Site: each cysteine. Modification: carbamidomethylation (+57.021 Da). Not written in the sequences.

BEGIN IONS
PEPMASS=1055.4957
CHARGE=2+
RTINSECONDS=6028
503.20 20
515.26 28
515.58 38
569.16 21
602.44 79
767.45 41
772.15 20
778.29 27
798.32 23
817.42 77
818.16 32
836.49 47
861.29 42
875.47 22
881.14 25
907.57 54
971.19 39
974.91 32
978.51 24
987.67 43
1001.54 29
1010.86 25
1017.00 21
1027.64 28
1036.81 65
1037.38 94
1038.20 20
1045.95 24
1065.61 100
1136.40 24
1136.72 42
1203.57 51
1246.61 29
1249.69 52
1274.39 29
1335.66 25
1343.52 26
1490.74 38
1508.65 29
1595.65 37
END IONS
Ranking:
#1 VFDDPDGDLASAASFSPGTLK	90%
Elemental formula: C93H140N22O34; Error: -6.3 ppm; Bond coverage: 9 of 20; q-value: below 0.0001; Order taken from the database: V1-D4, P5-D8, S14-F15, P17-K21
Identified fragments:
ion	m/z
y11	1065.61
y6	602.44
y17^2	817.42
y9	907.57
y13	1249.69
b12	1203.57
y8	836.49
b8	861.29
y12	1136.72
y5	515.58
b15-H2O	1490.74
b16	1595.65
b15	1508.65
a13	1246.61
b13	1274.39
b10-H2O	1027.64
b14-H2O	1343.52
y10	978.51
y12^2	569.16

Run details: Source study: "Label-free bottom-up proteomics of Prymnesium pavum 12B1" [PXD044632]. The sample was taken from Prymnesium parvum. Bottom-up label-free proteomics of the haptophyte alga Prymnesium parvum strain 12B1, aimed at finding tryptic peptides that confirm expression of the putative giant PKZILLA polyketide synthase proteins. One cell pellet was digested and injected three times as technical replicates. Lyophilized cells lysed in urea/SDS buffer, sonicated, reduced (DTT), alkylated (IAA), trypsin digested; nanoLC C18 (150 mm) 183-min gradient, Orbitrap Fusion positive mode, data-dependent HCD with ion-trap MS2. Sample conditions: strain: 12B1; material: lyophilized cell pellet; extract: tryptic peptides (urea/SDS lysate). Enzyme: trypsin. How were the spectra acquired? On Orbitrap Fusion, using CID. MS2 resolution: low (0.5 m/z tolerance).